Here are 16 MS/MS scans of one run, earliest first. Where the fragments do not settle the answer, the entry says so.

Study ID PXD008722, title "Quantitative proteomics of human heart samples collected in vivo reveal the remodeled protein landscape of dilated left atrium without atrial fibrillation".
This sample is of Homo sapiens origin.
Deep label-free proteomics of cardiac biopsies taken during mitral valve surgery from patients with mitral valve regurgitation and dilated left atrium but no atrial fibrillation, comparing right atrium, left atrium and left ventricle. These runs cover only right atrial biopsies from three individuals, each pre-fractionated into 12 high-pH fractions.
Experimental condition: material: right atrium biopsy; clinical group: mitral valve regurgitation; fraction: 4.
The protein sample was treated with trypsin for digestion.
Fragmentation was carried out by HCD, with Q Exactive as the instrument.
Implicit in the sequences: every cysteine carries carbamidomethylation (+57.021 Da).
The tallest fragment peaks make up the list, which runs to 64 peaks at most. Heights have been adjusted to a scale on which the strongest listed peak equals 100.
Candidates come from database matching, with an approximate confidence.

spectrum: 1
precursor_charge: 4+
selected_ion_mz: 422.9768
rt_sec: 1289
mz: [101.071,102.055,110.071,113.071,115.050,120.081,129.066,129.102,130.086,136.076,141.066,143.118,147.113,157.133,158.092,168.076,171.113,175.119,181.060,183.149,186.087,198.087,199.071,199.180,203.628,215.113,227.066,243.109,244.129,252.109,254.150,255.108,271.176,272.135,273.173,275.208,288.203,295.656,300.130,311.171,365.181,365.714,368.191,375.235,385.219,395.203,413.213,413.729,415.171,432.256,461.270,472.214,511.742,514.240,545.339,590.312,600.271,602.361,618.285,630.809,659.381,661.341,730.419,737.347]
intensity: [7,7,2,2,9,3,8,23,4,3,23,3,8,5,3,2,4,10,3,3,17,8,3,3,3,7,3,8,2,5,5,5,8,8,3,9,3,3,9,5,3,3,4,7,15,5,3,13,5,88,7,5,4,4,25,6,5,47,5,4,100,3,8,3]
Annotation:
y1	147.113
y2	275.208
y3^2+	203.628
y6	737.347
b2	252.109
b3	415.171
b4	514.240
y1-H2O	129.102
y1-NH3	130.086
imm. E	102.055
imm. H	110.071
imm. Y	136.076
Peptide: NHYVPLKVSEDMKK via the M+1 peak, 0.85; or something unlisted, 0.15

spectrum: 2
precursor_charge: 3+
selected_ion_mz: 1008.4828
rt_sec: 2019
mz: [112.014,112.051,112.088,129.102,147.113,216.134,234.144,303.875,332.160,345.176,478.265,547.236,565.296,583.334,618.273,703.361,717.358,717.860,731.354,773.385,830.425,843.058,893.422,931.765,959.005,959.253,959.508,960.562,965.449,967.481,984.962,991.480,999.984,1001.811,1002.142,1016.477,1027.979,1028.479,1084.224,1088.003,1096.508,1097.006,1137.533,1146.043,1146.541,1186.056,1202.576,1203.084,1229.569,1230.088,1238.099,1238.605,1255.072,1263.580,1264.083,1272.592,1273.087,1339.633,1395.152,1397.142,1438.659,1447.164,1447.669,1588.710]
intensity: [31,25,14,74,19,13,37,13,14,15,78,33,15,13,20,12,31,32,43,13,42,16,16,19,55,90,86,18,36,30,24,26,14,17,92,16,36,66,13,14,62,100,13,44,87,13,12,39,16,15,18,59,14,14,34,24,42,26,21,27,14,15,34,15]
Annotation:
y1	147.113
y2	234.144
y4	478.265
y5	565.296
y9	991.480
y13^2+	717.358
y19^2+	1027.979
y20^2+	1096.508
y21^2+	1146.043
y22^2+	1202.576
y23^2+	1238.099
y27^2+	1447.164
b3	345.176
b5	547.236
b6	618.273
b7	731.354
b8	830.425
b9	967.481
b15	1588.710
b24^2+	1272.592
y1-H2O	129.102
y2-H2O	216.134
y20-NH3^2+	1088.003
y21-NH3^2+	1137.533
y27-NH3^2+	1438.659
b24-H2O^2+	1263.580
b24-NH3^2+	1264.083
a7	703.361
precursor-H2O^3+	1001.811
precursor-NH3^3+	1002.142
int. SPF	332.160
imm. R-NH3	112.088
y13^2+ M+1	717.860
y19^2+ M+1	1028.479
y20^2+ M+1	1097.006
y21^2+ M+1	1146.541
y22^2+ M+1	1203.084
y23^2+ M+1	1238.605
b24^2+ M+1	1273.087
y27^2+ M+1	1447.669
Peptide: KTDSDAIVHSAFNSDTNRAPQNSSPFSK via the M+2 peak, 0.85; or something unlisted, 0.15

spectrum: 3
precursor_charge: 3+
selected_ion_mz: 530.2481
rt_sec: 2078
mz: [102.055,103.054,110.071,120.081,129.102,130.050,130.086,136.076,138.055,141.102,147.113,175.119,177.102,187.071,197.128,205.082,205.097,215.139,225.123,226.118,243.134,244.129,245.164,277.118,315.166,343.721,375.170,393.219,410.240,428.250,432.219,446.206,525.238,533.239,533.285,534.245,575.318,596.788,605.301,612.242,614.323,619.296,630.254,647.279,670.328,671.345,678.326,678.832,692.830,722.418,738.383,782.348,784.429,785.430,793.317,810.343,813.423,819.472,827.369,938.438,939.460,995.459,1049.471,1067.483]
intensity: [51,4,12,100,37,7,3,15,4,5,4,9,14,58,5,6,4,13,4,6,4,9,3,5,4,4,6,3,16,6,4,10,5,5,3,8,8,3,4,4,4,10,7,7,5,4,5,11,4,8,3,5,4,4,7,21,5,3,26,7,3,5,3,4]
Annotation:
y2	205.082
b2	244.129
b3	375.170
b4	446.206
b5	533.239
b6	647.279
b7	810.343
b8	938.438
b9	1067.483
b9^2+	534.245
b11^2+	619.296
b12^2+	692.830
y2-H2O	187.071
b2-H2O	226.118
b6-NH3	630.254
b7-NH3	793.317
b9-H2O	1049.471
b9-H2O^2+	525.238
a7	782.348
int. KELG	428.250
imm. E	102.055
imm. F	120.081
imm. Y	136.076
Peptide: KDMASNYKELGFQ[+0.9840]G, 0.98

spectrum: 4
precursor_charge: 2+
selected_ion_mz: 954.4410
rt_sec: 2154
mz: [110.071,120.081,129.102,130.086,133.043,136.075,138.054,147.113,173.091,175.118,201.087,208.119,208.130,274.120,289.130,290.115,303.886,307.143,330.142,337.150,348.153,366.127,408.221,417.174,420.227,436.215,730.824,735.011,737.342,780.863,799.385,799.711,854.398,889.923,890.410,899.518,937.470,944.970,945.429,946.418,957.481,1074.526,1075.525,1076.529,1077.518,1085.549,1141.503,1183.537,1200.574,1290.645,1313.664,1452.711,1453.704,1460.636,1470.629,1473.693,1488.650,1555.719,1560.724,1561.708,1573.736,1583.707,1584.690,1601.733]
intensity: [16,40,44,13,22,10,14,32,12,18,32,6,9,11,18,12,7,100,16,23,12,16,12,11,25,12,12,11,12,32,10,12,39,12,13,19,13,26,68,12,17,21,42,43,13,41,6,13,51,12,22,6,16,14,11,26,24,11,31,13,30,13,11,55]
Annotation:
y1	147.113
y2	307.143
y3	420.227
y8	957.481
y9	1085.549
y10	1200.574
y11	1313.664
y12	1473.693
y12^2+	737.342
y13	1560.724
y13^2+	780.863
y14^2+	854.398
y15^2+	889.923
b2	201.087
b3	348.153
b13	1488.650
b14	1601.733
y1-H2O	129.102
y1-NH3	130.086
y2-H2O	289.130
y2-NH3	290.115
y10-NH3	1183.537
b3-H2O	330.142
b4-H2O	417.174
b13-H2O	1470.629
a2	173.091
a14	1573.736
precursor-H2O^2+	945.429
int. CI	274.120
imm. F	120.081
imm. C(cam)	133.043
Peptide: EAFSCIDQNRD[-18.0106]GIICK, 0.85; or something unlisted, 0.15

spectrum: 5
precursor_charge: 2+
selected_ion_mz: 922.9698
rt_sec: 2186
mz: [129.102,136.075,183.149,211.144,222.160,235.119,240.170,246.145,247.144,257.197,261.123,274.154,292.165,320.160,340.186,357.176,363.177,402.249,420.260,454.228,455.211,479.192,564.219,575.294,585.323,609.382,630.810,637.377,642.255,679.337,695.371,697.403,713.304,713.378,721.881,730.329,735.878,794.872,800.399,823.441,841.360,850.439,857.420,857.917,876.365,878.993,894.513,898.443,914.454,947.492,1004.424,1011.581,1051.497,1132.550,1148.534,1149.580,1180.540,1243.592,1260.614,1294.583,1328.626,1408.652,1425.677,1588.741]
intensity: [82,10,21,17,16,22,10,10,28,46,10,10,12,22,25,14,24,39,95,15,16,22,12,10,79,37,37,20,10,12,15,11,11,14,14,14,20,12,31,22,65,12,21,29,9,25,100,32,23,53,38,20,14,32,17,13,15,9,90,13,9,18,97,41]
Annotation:
y2	246.145
y5	585.323
y6	713.378
y7	850.439
y8	947.492
y10	1328.626
y11	1425.677
y12	1588.741
y12^2+	794.872
b2	257.197
b3	420.260
b6	898.443
b8	1132.550
b9	1260.614
b9^2+	630.810
b10^2+	679.337
b11^2+	735.878
b12^2+	800.399
b13^2+	857.420
y3-H2O	357.176
y6-H2O	695.371
y9-NH3	1148.534
y11-NH3	1408.652
b2-NH3	240.170
b3-H2O	402.249
b9-NH3	1243.592
precursor-NH3^2+	914.454
int. PI-CO	183.149
int. PI	211.144
int. PH	235.119
int. YP	261.123
int. KY	292.165
int. PIE	340.186
int. PHQ	363.177
int. PIEN	454.228
int. PYW[+31.9898]	479.192
int. YPYW[+31.9898]	642.255
int. PYW[+31.9898]PH	713.304
int. PYW[+31.9898]PHQ	841.360
imm. Y	136.075
b13^2+ M+1	857.917
Peptide: KKYPYW[+31.9898]PHQPIENL, 0.90

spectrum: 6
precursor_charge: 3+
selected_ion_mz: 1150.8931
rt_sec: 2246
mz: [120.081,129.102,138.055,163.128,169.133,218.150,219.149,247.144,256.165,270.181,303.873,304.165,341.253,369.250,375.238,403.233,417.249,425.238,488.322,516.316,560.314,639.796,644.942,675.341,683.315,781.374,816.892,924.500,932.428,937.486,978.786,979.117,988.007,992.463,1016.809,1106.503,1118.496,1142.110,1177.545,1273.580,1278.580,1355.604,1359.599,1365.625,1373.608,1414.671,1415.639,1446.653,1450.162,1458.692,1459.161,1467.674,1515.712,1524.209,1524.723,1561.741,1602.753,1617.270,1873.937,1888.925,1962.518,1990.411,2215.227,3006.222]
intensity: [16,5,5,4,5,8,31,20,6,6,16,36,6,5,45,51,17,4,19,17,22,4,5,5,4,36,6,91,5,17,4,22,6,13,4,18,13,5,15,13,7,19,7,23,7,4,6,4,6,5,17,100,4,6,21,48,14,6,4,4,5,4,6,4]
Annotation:
y2	218.150
y5	560.314
y6	675.341
y9	992.463
y10	1106.503
y11	1177.545
y12	1278.580
y12^2+	639.796
y13	1365.625
y13^2+	683.315
y15	1561.741
y15^2+	781.374
y16^2+	816.892
y19^2+	932.428
y26^2+	1273.580
y29^2+	1467.674
y30^2+	1524.209
b2	247.144
b3	304.165
b4	403.233
b5	516.316
b19	1888.925
y1-H2O	129.102
y29-NH3^2+	1459.161
y30-NH3^2+	1515.712
a2	219.149
a4	375.238
a5	488.322
int. VGV	256.165
int. GVI	270.181
int. VGVI	369.250
imm. F	120.081
y30^2+ M+1	1524.723
Peptide: FVGVIPQYHSSVNSAGSSAPVSTANSTEDARDAK via the M+1 peak, 0.90

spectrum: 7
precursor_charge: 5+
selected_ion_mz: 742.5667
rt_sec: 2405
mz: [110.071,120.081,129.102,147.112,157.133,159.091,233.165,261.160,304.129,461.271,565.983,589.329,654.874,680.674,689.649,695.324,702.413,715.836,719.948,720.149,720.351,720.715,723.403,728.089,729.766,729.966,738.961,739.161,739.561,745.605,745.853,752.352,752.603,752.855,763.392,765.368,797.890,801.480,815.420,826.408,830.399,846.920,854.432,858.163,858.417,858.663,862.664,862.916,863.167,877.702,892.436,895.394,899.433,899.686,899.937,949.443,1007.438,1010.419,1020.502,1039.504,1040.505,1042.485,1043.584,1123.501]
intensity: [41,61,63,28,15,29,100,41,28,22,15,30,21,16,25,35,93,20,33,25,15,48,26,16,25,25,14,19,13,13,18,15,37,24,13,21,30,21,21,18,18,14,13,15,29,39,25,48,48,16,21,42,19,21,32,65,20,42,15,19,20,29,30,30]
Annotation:
y1	147.112
y4	461.271
y5	589.329
y6	702.413
y7	801.480
y10	1043.584
y12^2+	654.874
y13^2+	723.403
y15^3+	565.983
b2	261.160
b27^3+	1040.505
y1-H2O	129.102
b19-NH3^2+	1123.501
a2	233.165
precursor-NH3^5+	738.961
imm. H	110.071
imm. F	120.081
precursor-NH3^5+ M+1	739.161
Peptide: LFEENKGM[+15.9949]YHFDADAVEHLHHKGNAVLQSQVK via the M+1 peak, 0.50; or LFEENKGMYH[+15.9949]FDADAVEHLHHKGNAVLQSQVK via the M+1 peak, 0.15; or LFEENKGMYHFDADAVEH[+15.9949]LHHKGNAVLQSQVK via the M+1 peak, 0.15; or something unlisted, 0.20

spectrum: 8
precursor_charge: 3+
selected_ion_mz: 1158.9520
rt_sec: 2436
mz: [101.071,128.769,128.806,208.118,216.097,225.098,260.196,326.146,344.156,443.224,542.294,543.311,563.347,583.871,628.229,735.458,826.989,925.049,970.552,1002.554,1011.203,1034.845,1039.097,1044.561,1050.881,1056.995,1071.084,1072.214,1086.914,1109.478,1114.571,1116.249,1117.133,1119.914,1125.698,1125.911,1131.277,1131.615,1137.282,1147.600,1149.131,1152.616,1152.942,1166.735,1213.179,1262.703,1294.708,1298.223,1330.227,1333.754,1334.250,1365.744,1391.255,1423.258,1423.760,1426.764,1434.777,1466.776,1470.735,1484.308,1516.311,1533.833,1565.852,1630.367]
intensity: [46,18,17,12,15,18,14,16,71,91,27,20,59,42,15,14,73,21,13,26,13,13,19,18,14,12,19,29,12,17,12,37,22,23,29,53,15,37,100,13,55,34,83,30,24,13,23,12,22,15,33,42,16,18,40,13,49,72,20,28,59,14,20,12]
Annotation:
y2	260.196
y10	1166.735
y10^2+	583.871
y17^2+	1002.554
y18^2+	1071.084
y20^2+	1149.131
y21^2+	1213.179
y22^2+	1294.708
y23^2+	1330.227
y24^2+	1365.744
y25^2+	1423.258
y26^2+	1466.776
y27^2+	1516.311
y28^2+	1565.852
y29^3+	1086.914
b2	216.097
b3	344.156
b4	443.224
b5	542.294
b14	1470.735
y17-CH4SO^2+	970.552
y20-CH4SO^2+	1117.133
y22-CH4SO^2+	1262.703
y23-CH4SO^2+	1298.223
y24-CH4SO^2+	1333.754
y25-CH4SO^2+	1391.255
y26-CH4SO^2+	1434.777
y27-CH4SO^2+	1484.308
b3-H2O	326.146
precursor-CH4SO^3+	1137.282
precursor-H2O^3+	1152.616
precursor-NH3^3+	1152.942
imm. Q	101.071
y24-CH4SO^2+ M+1	1334.250
y25^2+ M+1	1423.760
Peptide: NTQVVSDAAYKGVHPHIVEM[+15.9949]DRRPGIIVDLK via the M+1 peak, 0.75; or NTQVVSDAAYKGVHPH[+15.9949]IVEMDRRPGIIVDLK via the M+1 peak, 0.05; or NTQVVSDAAYKGVHP[+15.9949]HIVEMDRRPGIIVDLK via the M+1 peak, 0.05

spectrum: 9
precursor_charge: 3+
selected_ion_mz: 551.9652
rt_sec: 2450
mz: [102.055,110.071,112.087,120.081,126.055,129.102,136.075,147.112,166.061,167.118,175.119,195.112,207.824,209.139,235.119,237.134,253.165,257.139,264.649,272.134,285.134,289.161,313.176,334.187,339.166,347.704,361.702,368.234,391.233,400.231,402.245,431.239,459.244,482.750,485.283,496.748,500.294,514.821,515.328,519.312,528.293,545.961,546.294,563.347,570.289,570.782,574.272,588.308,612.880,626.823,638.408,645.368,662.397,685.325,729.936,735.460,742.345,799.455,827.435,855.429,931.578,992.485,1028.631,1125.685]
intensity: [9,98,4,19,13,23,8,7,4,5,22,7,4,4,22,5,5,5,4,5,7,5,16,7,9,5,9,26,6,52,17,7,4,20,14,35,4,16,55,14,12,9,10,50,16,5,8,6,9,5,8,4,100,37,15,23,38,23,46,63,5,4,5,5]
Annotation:
y1	175.119
y2	289.161
y3	402.245
y4	515.328
y5	662.397
y6	799.455
y6^2+	400.231
y8^2+	485.283
b6	685.325
b7	742.345
b8	855.429
b9	992.485
b9^2+	496.748
b11^2+	626.823
y2-NH3	272.134
y5-NH3	645.368
b2-NH3	253.165
a8	827.435
precursor-H2O^3+	545.961
precursor-NH3^3+	546.294
int. HF-CO	257.139
int. HF	285.134
imm. E	102.055
imm. H	110.071
imm. R-NH3	112.087
imm. F	120.081
Peptide: IRNGEN[+0.9840]GIHFLLNR, 0.85; or IRN[+0.9840]GENGIHFLLNR, 0.10

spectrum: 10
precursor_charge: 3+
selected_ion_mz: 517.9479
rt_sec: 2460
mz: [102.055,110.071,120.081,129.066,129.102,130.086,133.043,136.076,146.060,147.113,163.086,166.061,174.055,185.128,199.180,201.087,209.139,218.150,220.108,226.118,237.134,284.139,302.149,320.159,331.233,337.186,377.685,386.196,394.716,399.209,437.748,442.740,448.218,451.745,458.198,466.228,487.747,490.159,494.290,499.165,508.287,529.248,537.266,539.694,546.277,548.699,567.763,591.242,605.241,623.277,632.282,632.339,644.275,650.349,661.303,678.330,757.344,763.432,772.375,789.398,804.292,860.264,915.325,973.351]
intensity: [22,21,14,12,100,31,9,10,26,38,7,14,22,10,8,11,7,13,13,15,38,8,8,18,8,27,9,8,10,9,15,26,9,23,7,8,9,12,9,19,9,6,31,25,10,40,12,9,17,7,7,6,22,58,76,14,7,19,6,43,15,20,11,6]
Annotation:
y1	147.113
y2	337.186
y3	466.228
y4	537.266
y5	650.349
y6	763.432
b3	399.209
b4	546.277
b5	661.303
b6	789.398
b7^2+	451.745
b8^2+	508.287
y1-H2O	129.102
y1-NH3	130.086
y2-NH3	320.159
y3-H2O	448.218
y5-H2O	632.339
b4-NH3	529.248
b5-NH3	644.275
b6-NH3	772.375
b6-H2O^2+	386.196
b7-H2O^2+	442.740
int. LA	185.128
int. AE	201.087
imm. E	102.055
imm. F	120.081
Peptide: QRNFDKILAEW[+3.9949]K, 0.90

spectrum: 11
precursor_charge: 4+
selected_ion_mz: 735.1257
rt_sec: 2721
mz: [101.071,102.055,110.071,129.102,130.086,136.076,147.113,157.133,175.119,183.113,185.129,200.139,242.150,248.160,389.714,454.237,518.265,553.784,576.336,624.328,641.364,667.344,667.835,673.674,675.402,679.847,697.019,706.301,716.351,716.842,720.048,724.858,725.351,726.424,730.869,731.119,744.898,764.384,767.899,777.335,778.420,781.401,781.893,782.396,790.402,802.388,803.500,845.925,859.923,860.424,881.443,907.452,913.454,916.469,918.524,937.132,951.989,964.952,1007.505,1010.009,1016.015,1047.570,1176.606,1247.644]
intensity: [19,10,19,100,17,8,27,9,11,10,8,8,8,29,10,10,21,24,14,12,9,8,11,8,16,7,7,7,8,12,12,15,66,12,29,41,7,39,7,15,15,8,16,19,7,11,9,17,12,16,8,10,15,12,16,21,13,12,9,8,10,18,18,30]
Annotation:
y1	147.113
y2	248.160
y5	576.336
y6	675.402
y7	803.500
y8	918.524
y9	1047.570
y10	1176.606
y11	1247.644
y11^2+	624.328
y13^2+	744.898
y15^2+	859.923
y16^2+	916.469
y17^2+	951.989
y18^2+	1016.015
y24^3+	913.454
y25^3+	937.132
b2	200.139
b6	641.364
b7	778.420
b7^2+	389.714
b8	907.452
b8^2+	454.237
b9^2+	518.265
b10^2+	553.784
b12^2+	667.835
b13^2+	725.351
b14^2+	781.893
b15^2+	845.925
b16^2+	881.443
y1-H2O	129.102
y1-NH3	130.086
y12-NH3^2+	679.847
y18-NH3^2+	1007.505
b2-NH3	183.113
b13-H2O^2+	716.351
b13-NH3^2+	716.842
precursor-NH3^4+	730.869
int. AL-CO	157.133
int. AL	185.129
int. LQ	242.150
imm. Q	101.071
imm. E	102.055
imm. H	110.071
precursor-NH3^4+ M+1	731.119
b14^2+ M+1	782.396
y15^2+ M+1	860.424
Peptide: KALQEAHQ[+0.9840]QALDDLQAEEDKVNTLTK, 0.95

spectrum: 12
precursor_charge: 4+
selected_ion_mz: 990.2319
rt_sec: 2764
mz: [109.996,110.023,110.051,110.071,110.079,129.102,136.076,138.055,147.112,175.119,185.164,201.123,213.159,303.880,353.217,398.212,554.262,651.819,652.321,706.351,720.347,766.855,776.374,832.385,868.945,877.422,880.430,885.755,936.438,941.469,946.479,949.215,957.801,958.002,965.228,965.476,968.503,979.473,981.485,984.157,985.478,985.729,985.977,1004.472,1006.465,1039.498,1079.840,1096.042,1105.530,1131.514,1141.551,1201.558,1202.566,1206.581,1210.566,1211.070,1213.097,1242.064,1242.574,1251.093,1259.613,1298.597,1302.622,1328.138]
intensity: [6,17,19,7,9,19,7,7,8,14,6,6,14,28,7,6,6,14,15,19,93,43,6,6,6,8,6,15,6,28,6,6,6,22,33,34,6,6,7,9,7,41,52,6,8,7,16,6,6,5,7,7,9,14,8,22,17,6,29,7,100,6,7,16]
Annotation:
y1	175.119
y12^2+	766.855
y17^2+	1039.498
y18^2+	1096.042
y20^2+	1211.070
y21^2+	1259.613
y22^2+	1328.138
y22^3+	885.755
y25^3+	1004.472
y27^3+	1079.840
y29^3+	1141.551
b4	398.212
b9	946.479
b12	1302.622
b12^2+	651.819
b13^2+	720.347
b22^2+	1213.097
y20-NH3^2+	1202.566
y21-NH3^2+	1251.093
b18-NH3^2+	981.485
precursor-H2O^4+	985.478
precursor-NH3^4+	985.729
int. LV-CO	185.164
int. VT	201.123
int. LV	213.159
imm. H	110.071
b12^2+ M+1	652.321
precursor-NH3^4+ M+1	985.977
Peptide: SPGRHGKPECPVHPTELVFALDHSRDVTEQEFER via the M+1 peak, 0.90

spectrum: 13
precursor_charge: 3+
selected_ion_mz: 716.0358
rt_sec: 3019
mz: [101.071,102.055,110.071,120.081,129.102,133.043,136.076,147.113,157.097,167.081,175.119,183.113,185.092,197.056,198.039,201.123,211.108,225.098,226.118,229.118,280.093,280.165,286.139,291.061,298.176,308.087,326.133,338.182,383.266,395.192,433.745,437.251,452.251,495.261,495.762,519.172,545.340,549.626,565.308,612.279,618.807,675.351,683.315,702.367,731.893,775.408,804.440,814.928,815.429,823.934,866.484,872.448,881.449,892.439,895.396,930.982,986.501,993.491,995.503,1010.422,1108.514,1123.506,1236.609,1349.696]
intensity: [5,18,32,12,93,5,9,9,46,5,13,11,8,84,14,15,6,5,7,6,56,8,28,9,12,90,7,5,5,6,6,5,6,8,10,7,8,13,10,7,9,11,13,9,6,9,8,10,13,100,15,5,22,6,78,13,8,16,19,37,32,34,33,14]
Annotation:
y1	175.119
y2	338.182
y3	437.251
y4	565.308
y5	702.367
y6	892.439
y7	993.491
y8	1108.514
y9	1236.609
y9^2+	618.807
y10	1349.696
y10^2+	675.351
y11^2+	731.893
y12^2+	775.408
y13^2+	823.934
y14^2+	881.449
y15^2+	930.982
y16^2+	995.503
b2	157.097
b3	286.139
b17^2+	986.501
y13-H2O^2+	814.928
y13-NH3^2+	815.429
y14-H2O^2+	872.448
a2	129.102
int. PS-H2O	167.081
int. SL-H2O	183.113
int. PS	185.092
int. SL	201.123
int. VE-H2O	211.108
int. VE	229.118
int. PSL-H2O	280.165
int. PSL	298.176
imm. Q	101.071
imm. E	102.055
imm. H	110.071
imm. Y	136.076
Peptide: GVEVDPSLIKDTW[+3.9949]HQVYR, 0.90

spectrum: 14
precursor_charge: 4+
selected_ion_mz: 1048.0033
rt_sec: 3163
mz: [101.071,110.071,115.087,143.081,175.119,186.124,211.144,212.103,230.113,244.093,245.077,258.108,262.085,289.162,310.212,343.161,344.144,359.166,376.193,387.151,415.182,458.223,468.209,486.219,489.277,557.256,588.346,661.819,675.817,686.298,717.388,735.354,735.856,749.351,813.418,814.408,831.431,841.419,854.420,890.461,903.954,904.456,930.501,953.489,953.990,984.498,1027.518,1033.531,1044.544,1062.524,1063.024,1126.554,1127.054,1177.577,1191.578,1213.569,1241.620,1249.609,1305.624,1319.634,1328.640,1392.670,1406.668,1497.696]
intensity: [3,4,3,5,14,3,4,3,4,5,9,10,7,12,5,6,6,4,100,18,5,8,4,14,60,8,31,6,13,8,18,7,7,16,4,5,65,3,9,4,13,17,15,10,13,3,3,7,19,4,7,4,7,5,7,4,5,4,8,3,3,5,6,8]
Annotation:
y1	175.119
y2	289.162
y3	376.193
y4	489.277
y5	588.346
y6	717.388
y7	831.431
y8	930.501
y9	1044.544
y10	1191.578
y11	1305.624
y12	1406.668
b2	143.081
b3	258.108
b4	387.151
b5	486.219
b6	557.256
b7	686.298
b10	984.498
b12	1213.569
b13^2+	675.817
b14	1497.696
b14^2+	749.351
b16^2+	854.420
b17^2+	903.954
b18^2+	953.489
b19^2+	1062.524
b20^2+	1126.554
y3-NH3	359.166
y7-H2O	813.418
y7-NH3	814.408
y9-NH3	1027.518
y11-CH4SO	1241.620
b5-H2O	468.209
b25-NH3^2+	1319.634
a2	115.087
a3	230.113
a5	458.223
int. GK	186.124
int. PL	211.144
int. NE	244.093
int. DE	245.077
int. NM[+15.9949]	262.085
int. PLV	310.212
int. LND	343.161
int. DEV	344.144
int. ADEV	415.182
imm. Q	101.071
imm. H	110.071
b17^2+ M+1	904.456
b18^2+ M+1	953.990
b19^2+ M+1	1063.024
b20^2+ M+1	1127.054
Peptide: AADEVAEGKLNDHFPLVVW[+31.9898]QTGSGTQTNM[+15.9949]NVNEVISNR, 0.90

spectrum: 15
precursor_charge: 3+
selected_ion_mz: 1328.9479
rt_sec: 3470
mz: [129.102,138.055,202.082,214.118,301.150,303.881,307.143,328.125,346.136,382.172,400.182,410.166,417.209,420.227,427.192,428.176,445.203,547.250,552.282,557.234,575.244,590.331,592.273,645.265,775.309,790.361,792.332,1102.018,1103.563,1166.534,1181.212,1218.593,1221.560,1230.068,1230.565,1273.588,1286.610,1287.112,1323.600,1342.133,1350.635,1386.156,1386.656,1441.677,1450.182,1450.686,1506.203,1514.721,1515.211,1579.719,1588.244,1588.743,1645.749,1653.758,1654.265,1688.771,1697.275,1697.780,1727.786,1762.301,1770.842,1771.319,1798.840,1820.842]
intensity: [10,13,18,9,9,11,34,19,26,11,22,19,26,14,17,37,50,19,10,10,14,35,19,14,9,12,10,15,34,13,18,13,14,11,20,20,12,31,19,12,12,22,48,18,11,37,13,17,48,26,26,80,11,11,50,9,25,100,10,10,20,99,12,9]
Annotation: nothing assigned
Peptide: no confident match

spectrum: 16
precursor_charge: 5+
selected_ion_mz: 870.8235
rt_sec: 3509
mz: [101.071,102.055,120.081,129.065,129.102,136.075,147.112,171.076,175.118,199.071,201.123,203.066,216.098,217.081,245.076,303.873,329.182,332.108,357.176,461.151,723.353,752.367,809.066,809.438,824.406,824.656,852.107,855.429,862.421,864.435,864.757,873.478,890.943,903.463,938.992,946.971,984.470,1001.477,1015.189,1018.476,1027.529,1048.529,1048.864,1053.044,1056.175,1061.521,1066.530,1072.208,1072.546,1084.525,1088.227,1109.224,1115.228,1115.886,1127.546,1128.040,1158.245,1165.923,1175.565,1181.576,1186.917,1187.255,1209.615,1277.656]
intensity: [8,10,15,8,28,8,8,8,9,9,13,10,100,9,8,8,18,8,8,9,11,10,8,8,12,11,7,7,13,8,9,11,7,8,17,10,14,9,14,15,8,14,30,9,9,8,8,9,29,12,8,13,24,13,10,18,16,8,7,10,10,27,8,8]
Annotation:
y1	147.112
y15^2+	809.438
y16^2+	873.478
y17^2+	938.992
y23^2+	1277.656
y23^3+	852.107
y28^3+	1048.529
y29^3+	1072.208
y32^3+	1186.917
b2	216.098
b3	329.182
y1-H2O	129.102
y4-NH3^2+	201.123
b2-NH3	199.071
int. SDE	332.108
int. SDEE	461.151
imm. Q	101.071
imm. E	102.055
y28^3+ M+1	1048.864
y29^3+ M+1	1072.546
y32^3+ M+1	1187.255
Peptide: TNISDEESEQATEM[+15.9949]LVHNAQNLMQSVKETVREAEAASIK via the M+3 peak, 0.80; or TNISDEESEQATEM[+15.9949]LVHNAQN[+0.9840]LMQSVKETVREAEAASIK via the M+2 peak, 0.05; or something unlisted, 0.15